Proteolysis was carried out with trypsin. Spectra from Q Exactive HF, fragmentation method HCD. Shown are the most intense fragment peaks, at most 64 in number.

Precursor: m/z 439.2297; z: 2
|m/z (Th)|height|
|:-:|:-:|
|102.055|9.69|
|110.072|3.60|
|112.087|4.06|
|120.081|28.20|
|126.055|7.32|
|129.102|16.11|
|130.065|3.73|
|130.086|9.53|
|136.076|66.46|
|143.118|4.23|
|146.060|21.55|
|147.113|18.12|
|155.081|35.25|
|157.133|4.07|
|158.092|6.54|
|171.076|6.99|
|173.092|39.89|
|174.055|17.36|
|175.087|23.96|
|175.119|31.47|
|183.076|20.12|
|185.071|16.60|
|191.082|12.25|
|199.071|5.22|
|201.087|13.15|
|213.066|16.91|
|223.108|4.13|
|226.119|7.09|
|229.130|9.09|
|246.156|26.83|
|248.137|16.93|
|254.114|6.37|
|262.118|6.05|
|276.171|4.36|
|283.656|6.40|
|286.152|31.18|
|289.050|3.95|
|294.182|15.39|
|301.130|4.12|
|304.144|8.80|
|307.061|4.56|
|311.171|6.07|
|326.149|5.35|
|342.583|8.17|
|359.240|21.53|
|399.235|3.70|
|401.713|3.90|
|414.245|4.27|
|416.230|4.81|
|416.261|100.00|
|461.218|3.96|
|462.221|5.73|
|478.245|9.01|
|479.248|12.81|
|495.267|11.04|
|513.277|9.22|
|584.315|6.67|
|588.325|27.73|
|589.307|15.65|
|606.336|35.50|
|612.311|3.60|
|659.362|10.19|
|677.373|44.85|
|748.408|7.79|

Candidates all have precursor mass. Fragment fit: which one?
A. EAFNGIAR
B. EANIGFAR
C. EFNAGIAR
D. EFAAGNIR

It is A, EAFNGIAR.

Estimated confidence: firm
Peak assignments: 102.055: a1+, 112.087: imm(R-NH3), 120.081: imm(F), 158.092: y1-NH3+, 173.092: a2+, 175.119: y1+, 183.076: b2-H2O+, 201.087: b2+, 229.130: y2-NH3+, 246.156: y2+, 359.240: y3+, 399.235: y4-NH3+, 416.261: y4+, 513.277: y5-NH3+, 677.373: y6+, 748.408: y7+